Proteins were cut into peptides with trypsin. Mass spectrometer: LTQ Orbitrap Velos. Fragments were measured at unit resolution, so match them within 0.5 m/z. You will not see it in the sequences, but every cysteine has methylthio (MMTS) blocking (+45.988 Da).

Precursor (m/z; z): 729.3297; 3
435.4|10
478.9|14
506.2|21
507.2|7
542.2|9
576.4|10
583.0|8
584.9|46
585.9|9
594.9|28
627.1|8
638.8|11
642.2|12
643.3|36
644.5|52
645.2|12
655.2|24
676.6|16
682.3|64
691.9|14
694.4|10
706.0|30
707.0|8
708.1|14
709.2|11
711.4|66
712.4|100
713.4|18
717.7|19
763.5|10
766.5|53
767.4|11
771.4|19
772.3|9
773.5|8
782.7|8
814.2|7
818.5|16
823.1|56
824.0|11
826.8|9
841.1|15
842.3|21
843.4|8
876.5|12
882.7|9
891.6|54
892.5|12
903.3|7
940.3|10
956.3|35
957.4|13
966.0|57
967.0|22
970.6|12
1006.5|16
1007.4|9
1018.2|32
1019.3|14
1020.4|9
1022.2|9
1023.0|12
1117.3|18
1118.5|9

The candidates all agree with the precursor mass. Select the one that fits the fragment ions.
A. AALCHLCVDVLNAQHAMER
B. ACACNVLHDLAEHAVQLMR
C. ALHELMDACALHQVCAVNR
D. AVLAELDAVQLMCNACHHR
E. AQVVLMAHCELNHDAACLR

A, peptide AALCHLCVDVLNAQHAMER. Per candidate, the matched b and y ions number 24 for A, 6 for B, 3 for C, 3 for D and 5 for E.

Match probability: 0.99
Fragment annotation:
478.9 y8^2
506.2 y4
507.2 y4 M+1
542.2 b5
584.9 y10^2
642.2 y11^2
643.3 y5
644.5 y16^3
655.2 b6
682.3 y17^3
691.9 y12^2
766.5 y13^2
771.4 y6
823.1 y14^2
841.1 b15^2
842.3 y7
843.4 y7 M+1
876.5 b16^2
891.6 y15^2
903.3 b8
956.3 y8
957.4 y8 M+1
966.0 y16^2
1006.5 b18^2
1018.2 b9
1019.3 b9 M+1
1117.3 b10
1118.5 b10 M+1